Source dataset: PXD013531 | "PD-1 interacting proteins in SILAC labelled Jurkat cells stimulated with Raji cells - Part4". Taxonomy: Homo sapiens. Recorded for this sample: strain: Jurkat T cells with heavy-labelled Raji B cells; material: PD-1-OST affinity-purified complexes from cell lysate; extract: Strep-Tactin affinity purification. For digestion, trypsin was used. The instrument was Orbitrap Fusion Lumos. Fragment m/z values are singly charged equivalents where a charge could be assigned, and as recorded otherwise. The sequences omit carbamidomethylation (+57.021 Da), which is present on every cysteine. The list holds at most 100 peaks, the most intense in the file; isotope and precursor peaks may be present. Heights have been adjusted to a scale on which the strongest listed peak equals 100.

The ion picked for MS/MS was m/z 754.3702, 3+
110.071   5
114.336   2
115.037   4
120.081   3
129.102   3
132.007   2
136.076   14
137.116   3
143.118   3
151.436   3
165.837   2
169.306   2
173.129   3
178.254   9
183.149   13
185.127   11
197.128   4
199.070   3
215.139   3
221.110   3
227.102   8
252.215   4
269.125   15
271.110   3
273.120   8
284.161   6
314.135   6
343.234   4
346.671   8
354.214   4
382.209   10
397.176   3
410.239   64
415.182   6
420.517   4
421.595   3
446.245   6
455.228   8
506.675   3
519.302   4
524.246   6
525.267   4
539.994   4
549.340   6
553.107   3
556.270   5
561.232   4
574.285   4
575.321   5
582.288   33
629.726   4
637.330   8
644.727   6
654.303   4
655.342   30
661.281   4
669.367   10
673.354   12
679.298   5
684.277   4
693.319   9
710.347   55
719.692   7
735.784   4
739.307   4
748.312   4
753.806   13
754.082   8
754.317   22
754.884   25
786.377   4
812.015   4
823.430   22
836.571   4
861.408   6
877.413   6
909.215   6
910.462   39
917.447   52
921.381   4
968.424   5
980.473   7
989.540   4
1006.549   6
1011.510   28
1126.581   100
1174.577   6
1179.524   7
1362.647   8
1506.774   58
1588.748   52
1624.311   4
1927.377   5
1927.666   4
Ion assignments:
185.127 → y1
410.239 → y3
525.267 → y4
582.288 → y5
710.347 → y6
823.430 → y7
910.462 → y8
1011.510 → y9
1174.577 → y10
1362.647 → y12
1588.748 → y14
273.120 → b3
574.285 → b6
673.354 → b7
693.319 → y6-NH3
346.671 → y6-H2O(2+)
455.228 → b5-H2O
556.270 → b6-H2O
655.342 → b7-H2O
197.128 → internal VP
215.139 → internal LT
227.102 → internal PE
314.135 → internal PES
415.182 → internal PEST
679.298 → internal PESTYT
136.076 → imm(Y)
Likeliest peptide: SGQSLTVPESTYTSIQGDPQR[Label:13C(6)15N(4)]
Est. probability: 99%
Calculated mass: 2260.0847 Da
Error: +1.8 ppm
Bonds covered: 13 of 20
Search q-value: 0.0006
Protein's organism: Homo sapiens
Order not shown by the fragments: S1-Q3, S4-T6, P8-E9, S10-T11, P19-Q20